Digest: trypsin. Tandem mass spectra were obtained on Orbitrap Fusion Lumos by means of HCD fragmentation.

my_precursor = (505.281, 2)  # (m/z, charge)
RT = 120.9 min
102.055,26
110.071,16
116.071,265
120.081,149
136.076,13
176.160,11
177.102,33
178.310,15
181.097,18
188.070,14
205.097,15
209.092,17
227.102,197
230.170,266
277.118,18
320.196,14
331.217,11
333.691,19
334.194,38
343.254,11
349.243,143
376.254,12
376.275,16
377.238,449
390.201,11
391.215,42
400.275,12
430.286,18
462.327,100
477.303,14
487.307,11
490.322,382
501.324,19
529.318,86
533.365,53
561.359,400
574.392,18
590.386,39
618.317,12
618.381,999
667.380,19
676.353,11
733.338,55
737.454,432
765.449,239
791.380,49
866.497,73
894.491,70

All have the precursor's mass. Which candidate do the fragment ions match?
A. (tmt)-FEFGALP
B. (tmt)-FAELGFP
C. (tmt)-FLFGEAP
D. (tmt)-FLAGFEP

(D)

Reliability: near certain, 98%
Marked peaks: 116.07 (y1 +P); 377.24 (b1 +(tmt)-F); 490.32 (b2 +L); 561.36 (b3 +A); 618.38 (b4 +G); 765.45 (b5 +F); 894.49 (b6 +E); 227.10 (y2-H2O); 349.24 (a1); 462.33 (a2); 533.37 (a3); 590.39 (a4); 737.45 (a5); 866.50 (a6); 177.10 (internal GF-CO); 205.10 (internal GF); 277.12 (internal FE); 102.06 (imm(E)); 120.08 (imm(F)); 230.17 (intact tag)